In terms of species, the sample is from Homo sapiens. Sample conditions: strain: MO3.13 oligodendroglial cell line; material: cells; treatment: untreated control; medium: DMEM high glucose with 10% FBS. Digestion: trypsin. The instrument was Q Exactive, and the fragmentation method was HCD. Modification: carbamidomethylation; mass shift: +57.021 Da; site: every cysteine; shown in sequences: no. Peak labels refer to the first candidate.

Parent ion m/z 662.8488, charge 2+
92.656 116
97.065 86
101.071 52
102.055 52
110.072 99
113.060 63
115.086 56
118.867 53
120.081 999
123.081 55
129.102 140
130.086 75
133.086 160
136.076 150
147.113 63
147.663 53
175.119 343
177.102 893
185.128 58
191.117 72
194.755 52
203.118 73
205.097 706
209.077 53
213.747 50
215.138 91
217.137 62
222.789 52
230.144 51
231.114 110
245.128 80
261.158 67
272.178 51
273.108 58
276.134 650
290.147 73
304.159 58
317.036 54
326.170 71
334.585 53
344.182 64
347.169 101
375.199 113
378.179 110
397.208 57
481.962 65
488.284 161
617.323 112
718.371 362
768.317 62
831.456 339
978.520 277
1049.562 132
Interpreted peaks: 175.119 y1 +R | 304.159 y2 +E | 375.199 y3 +A | 488.284 y4 +L | 617.323 y5 +E | 718.371 y6 +T | 831.456 y7 +L | 978.520 y8 +F | 1049.562 y9 +A | 205.097 b2 +GF | 276.134 b3 +A | 347.169 b4 +A | 177.102 a2 | 185.128 internal LA | 215.138 internal LT | 261.158 internal FL | 290.147 internal FAA | 326.170 internal LTE-H2O | 344.182 internal LTE | 102.055 immonium E | 120.081 immonium F
Sequence: GFAAFLTELAER, probability 0.99
Mods: none
Monoisotopic mass: 1323.6823 Da
Precursor error: +0.6 ppm
Share of listed intensity explained: 71%
Backbone bonds with an ion: 10 of 11
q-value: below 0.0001
Source protein: Condensin complex subunit 1 (NCAPD2, Q15021)
Position in protein: 299-310
Species: Homo sapiens